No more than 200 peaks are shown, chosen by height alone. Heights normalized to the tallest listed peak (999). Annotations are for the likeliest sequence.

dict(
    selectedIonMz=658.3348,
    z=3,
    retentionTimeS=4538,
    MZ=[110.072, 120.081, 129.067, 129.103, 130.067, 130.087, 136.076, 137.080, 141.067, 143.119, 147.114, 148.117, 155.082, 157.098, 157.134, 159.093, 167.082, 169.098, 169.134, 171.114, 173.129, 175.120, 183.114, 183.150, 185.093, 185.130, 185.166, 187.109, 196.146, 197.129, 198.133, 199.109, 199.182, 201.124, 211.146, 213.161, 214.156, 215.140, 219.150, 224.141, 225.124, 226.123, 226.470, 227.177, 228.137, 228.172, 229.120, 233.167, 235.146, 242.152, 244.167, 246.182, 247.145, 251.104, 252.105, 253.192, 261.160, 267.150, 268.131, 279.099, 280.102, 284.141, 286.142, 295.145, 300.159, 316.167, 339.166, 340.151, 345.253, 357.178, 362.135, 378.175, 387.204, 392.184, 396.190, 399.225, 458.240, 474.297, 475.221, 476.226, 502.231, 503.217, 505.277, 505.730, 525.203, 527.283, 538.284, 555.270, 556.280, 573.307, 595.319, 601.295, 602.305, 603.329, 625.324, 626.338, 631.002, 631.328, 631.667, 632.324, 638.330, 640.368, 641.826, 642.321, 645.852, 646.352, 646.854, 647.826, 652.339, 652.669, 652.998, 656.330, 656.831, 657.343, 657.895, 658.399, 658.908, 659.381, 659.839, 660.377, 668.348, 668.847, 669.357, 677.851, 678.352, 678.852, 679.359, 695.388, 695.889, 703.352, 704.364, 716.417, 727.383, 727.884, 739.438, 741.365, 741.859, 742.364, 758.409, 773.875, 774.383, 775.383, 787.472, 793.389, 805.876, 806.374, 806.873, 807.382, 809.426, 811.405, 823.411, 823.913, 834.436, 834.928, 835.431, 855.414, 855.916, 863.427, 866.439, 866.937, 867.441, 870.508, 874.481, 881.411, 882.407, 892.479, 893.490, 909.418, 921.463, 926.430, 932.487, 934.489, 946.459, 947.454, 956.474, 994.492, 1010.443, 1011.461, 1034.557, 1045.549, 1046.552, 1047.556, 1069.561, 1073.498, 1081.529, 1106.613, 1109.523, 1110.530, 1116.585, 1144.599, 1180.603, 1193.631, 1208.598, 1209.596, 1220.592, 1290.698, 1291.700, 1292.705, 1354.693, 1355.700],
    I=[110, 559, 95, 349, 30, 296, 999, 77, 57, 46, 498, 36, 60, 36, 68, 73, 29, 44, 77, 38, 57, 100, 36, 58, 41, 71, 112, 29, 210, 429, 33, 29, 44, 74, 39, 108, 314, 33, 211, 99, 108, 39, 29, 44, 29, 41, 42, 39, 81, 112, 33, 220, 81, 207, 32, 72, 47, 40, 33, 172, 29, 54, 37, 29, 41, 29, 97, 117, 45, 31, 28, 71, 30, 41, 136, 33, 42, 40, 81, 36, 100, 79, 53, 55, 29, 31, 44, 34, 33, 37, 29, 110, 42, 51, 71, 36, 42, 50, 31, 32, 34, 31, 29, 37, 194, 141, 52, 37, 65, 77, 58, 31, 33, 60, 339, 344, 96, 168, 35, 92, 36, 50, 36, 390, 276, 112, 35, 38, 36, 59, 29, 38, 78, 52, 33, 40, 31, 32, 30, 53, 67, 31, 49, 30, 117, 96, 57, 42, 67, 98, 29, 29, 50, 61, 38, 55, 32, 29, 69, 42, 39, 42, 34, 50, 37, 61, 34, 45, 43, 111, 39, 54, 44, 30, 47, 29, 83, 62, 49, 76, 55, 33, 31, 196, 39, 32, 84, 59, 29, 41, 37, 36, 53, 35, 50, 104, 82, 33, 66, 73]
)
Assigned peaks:
| m/z | ion |
|---|---|
| 147.114 | y1 +K |
| 246.182 | y2 +V |
| 345.253 | y3 +V |
| 173.129 | y3 2+ |
| 474.297 | y4 +E |
| 625.324 | y5 +E(na) |
| 809.426 | y7 +AL |
| 956.474 | y8 +M(ox) |
| 1069.561 | y9 +I |
| 1354.693 | y12 +PST |
| 677.851 | y12 2+ |
| 727.383 | y13 2+ +V |
| 866.439 | y15 2+ +DY |
| 242.152 | b2 +QL |
| 357.178 | b3 +D |
| 129.103 | y1-H2O |
| 130.087 | y1-NH3 |
| 228.172 | y2-H2O |
| 892.479 | y8-CH4SO |
| 1106.613 | y10-CH4SO |
| 1290.698 | y12-CH4SO |
| 645.852 | y12-CH4SO 2+ |
| 668.847 | y12-H2O 2+ |
| 695.388 | y13-CH4SO 2+ |
| 834.436 | y15-CH4SO 2+ |
| 224.141 | b2-H2O |
| 225.124 | b2-NH3 |
| 339.166 | b3-H2O |
| 340.151 | b3-NH3 |
| 502.231 | b4-H2O |
| 503.217 | b4-NH3 |
| 601.295 | b5-H2O |
| 214.156 | a2 |
| 652.339 | parent-H2O 3+ |
| 268.131 | int PST-H2O |
| 286.142 | int PST |
| 392.184 | int LDY |
| 399.225 | int PSTI |
| 475.221 | int DYVP |
| 136.076 | immonium Y |
| 137.080 | immonium Y iso1 |
| 148.117 | y1 iso1 |
| 476.226 | int DYVP iso1 |
| 646.352 | y12-CH4SO 2+ iso1 |
| 646.854 | y12-CH4SO 2+ iso2 |
| 652.669 | parent-H2O 3+ iso1 |
| 652.998 | parent-H2O 3+ iso2 |
| 678.352 | y12 2+ iso1 |
| 678.852 | y12 2+ iso2 |
| 679.359 | y12 2+ iso3 |
| 695.889 | y13-CH4SO 2+ iso1 |
| 727.884 | y13 2+ iso1 |
| 866.937 | y15 2+ iso1 |
| 867.441 | y15 2+ iso2 |
| 893.490 | y8-CH4SO iso1 |
| 1291.700 | y12-CH4SO iso1 |
| 1292.705 | y12-CH4SO iso2 |
| 1355.700 | y12 iso1 |
Putative peptide: QLDYVPSTIM(ox)ALEEVVK, carrying a sodium ion in place of a proton (+21.982 Da) at an undetermined site
Estimated confidence: probable, 90%

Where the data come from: The protease used was trypsin. MS2 fragmentation method: HCD.